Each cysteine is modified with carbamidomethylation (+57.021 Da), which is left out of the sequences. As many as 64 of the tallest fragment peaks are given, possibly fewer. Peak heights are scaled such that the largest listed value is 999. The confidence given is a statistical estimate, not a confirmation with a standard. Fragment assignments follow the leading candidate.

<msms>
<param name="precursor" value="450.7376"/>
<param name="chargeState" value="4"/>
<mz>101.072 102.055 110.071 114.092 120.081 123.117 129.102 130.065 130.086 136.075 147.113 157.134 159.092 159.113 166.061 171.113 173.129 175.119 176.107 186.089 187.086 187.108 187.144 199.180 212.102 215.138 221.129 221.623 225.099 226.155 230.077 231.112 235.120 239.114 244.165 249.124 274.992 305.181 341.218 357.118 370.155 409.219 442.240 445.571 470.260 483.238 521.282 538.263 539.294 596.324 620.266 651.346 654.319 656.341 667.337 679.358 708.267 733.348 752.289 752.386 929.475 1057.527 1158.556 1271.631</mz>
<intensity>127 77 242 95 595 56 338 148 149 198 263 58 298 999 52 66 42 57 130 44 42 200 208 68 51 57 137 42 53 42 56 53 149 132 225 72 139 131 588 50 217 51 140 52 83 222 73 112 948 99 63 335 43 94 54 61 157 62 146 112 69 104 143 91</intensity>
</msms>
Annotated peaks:
y1 +K	147.113
y3 +SA	305.181
y4 +H	442.240
y4++	221.623
y5 +P	539.294
y6 +D	654.319
y8 +FK	929.475
y10 +ND	1158.556
y11 +I	1271.631
b2 +SV	187.108
y1-H2O	129.102
y1-NH3	130.086
y5-H2O	521.282
a2	159.113
internal TL-CO	187.144
internal TL	215.138
internal HS	225.099
internal ND	230.077
internal PH	235.120
internal LIN	341.218
immonium Q	101.072
immonium H	110.071
immonium F	120.081
Candidate peptides:
1. SVQTLINDFKDPHSAK 0.99
Modified residues: none | Formula: C79H126N22O26 | Monoisotopic mass: 1798.9214 Da | Matched intensity: 57% | Bond coverage: 9 of 15 | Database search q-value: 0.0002 | Protein: Syntaxin-binding protein 1 (stxbp1a, A0A0R4IQM9) | Position in protein: 83-98 | Stretches of unproven order: S1-V2, Q3-L5, N7-D8, F9-K10, S14-A15

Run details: Material from Danio rerio was analysed. The sample: material: larval heads. Protein cleavage by trypsin. What were the spectra measured on? Q Exactive. Charge deconvolution was applied to those fragments whose charge was readable.